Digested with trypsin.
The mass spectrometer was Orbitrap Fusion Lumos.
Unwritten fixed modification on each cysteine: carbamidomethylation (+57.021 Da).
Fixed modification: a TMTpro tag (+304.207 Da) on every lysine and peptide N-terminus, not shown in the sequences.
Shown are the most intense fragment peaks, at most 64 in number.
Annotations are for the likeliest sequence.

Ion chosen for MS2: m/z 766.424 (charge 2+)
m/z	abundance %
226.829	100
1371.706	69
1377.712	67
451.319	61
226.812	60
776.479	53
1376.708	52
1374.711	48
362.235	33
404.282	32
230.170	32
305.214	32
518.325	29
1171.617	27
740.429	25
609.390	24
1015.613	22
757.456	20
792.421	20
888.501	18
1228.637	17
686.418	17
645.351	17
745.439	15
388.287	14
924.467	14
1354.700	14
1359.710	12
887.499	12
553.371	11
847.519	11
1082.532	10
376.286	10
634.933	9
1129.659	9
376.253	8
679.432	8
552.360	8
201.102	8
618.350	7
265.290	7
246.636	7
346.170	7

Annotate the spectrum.
451.319 -> y1 +K, 609.390 -> y3 +GT, 740.429 -> y4 +M, 887.499 -> y5 +F, 362.235 -> b1 +G, 645.351 -> b4 +PGE, 792.421 -> b5 +F, 305.214 -> intact tag

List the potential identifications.
GPGEFMGTK
Estimated probability: 99%

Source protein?
ATP-dependent DNA helicase RecG (recG, Q6MKR1), residues 632 to 640.

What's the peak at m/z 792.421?
The peak at m/z 792.421 is assigned to b5, which represents the first 5 residues (GPGEF), charge 1+.